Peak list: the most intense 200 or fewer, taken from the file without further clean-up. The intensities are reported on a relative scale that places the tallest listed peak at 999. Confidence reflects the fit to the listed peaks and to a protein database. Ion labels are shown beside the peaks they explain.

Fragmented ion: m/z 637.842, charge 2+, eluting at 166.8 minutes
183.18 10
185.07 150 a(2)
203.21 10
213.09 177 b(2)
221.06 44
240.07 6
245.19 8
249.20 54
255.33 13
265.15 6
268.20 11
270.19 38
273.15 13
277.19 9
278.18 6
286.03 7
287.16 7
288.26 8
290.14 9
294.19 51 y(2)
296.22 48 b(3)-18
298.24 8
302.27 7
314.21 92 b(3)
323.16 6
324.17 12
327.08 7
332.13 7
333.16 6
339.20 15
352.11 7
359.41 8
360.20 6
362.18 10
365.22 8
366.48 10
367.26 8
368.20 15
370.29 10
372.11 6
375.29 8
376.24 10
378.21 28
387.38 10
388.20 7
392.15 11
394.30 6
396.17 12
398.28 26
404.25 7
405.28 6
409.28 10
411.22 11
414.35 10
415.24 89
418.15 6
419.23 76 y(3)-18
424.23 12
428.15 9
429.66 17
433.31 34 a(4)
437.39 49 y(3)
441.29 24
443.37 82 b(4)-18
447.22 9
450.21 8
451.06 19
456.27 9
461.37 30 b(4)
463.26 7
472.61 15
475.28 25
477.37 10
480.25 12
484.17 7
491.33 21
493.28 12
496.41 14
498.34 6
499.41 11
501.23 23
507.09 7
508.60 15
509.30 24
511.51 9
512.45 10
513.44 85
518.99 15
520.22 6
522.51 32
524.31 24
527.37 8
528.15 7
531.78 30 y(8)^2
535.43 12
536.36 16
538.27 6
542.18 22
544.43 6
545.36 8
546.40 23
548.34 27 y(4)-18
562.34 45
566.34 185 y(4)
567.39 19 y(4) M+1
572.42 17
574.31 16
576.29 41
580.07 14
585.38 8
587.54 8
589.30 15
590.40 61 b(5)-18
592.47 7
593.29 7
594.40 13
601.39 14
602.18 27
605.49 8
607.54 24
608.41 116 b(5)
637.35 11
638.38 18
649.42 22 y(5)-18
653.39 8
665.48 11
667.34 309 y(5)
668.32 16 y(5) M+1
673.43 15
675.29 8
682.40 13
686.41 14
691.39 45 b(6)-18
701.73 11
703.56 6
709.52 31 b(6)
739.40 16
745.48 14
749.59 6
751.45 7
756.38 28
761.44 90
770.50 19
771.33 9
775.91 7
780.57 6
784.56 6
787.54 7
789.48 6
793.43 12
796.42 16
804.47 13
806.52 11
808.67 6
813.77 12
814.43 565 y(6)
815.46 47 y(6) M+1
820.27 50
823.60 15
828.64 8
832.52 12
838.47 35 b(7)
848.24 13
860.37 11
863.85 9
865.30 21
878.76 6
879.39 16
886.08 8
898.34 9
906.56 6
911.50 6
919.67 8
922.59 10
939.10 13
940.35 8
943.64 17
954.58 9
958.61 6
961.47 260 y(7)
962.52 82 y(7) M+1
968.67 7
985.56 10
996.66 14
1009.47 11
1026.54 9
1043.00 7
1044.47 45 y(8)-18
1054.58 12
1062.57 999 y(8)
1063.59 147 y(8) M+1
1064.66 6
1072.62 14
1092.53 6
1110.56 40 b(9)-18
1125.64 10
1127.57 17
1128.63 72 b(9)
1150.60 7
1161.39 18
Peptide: LVTFFTEE[Methyl]FK
Chance of being right: 90%
Molecular formula: C63H91N11O17
Calculated monoisotopic mass: 1273.6594 Da
Intensity explained: 63%
Cleavages seen: 8 of 9
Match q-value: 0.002

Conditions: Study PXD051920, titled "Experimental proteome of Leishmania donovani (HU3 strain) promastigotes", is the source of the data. The biological source of the sample is Leishmania donovani. Experimental condition: strain: HU3; material: promastigote cells; time: mid-logarithmic growth phase; medium: RPMI with 10% fetal bovine serum and hemin. The proteins underwent trypsin digestion. MS instrument: LTQ Orbitrap Velos. The fragment scans are low resolution (about ±0.5 m/z).